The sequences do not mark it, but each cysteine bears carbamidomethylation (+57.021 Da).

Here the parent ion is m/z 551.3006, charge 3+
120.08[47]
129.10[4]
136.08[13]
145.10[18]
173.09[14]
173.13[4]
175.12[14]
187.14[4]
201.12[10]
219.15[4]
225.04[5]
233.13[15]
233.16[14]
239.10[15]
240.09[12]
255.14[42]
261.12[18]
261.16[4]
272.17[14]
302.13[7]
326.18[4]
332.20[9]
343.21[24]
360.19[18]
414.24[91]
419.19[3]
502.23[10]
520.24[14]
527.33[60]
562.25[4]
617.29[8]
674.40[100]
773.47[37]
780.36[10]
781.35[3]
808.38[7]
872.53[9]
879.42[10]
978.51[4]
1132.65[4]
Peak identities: 175.12 y1 +R, 272.17 y2 +P, 343.21 y3 +A, 414.24 y4 +A, 527.33 y5 +I, 674.40 y6 +F, 773.47 y7 +V, 872.53 y8 +V, 1132.65 y10 +PY, 173.09 b2 +TA, 302.13 b3 +E, 520.24 b5 +FA, 617.29 b6 +P, 780.36 b7 +Y, 879.42 b8 +V, 255.14 y2-NH3, 326.18 y3-NH3, 502.23 b5-H2O, 145.10 a2, 233.13 internal PY-CO, 233.16 internal FI-CO, 261.12 internal PY, 261.16 internal FI, 332.20 internal FIA, 360.19 internal PYV, 419.19 internal AEFA, 120.08 immonium F, 136.08 immonium Y
Candidates, best first:
#1 TAEFAPYVVFIAAPR | 0.99
Precursor error: +1.8 ppm
Explained intensity: 89%
Backbone bonds with an ion: 12 of 14
From protein: CASK (MEDL_45082, A0A8S3TFD3)
Protein positions: 820-834
Protein's organism: Mytilus edulis
Neutral mass: 1650.880 Da

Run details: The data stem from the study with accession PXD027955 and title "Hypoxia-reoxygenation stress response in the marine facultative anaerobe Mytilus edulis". Sample from Mytilus edulis. Conditions of this sample: material: digestive gland mitochondria; extract: phosphoprotein enrichment; treatment: hypoxia-reoxygenation (10 min anoxia, 15 min reoxygenation). The digesting enzyme was trypsin. Instrument = Q Exactive.